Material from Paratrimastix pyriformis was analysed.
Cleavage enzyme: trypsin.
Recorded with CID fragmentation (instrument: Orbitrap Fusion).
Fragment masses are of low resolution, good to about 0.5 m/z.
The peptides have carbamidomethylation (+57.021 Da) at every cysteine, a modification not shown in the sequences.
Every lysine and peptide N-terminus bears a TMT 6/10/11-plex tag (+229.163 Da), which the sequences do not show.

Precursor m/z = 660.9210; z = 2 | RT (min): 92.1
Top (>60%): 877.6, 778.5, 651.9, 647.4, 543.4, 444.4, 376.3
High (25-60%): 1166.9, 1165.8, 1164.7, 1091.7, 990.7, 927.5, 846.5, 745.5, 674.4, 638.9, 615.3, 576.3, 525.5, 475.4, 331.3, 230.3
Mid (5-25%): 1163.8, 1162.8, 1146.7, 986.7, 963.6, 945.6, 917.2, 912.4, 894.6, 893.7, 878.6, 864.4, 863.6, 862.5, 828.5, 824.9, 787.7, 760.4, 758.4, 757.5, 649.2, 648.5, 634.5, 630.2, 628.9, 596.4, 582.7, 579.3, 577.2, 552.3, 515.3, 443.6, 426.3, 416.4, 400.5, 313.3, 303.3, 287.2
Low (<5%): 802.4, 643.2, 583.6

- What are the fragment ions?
  y1 at 376.3; y2 at 475.4; y3 at 576.3; y4 at 647.4; y5 at 778.5; y6 at 877.6; y7 at 990.7; b1 at 331.3; b2 at 444.4; b3 at 543.4; b4 at 674.4; b5 at 745.5; b6 at 846.5; b7 at 945.6; y5-H2O at 760.4; b2-H2O at 426.3; b6-H2O at 828.5; b7-H2O at 927.5; a1 at 303.3; a2 at 416.4; a3 at 515.3; prec-H2O++ at 651.9; y3 M+1 at 577.2; y4 M+1 at 648.5; y6 M+1 at 878.6

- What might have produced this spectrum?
  1) TIVMATVK: 99%

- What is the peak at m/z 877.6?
  The signal at m/z 877.6 is annotated y6: the last 6 residues (VMATVK), charge 1+.

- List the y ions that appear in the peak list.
  y1, y2, y3, y4, y5, y6 and y7.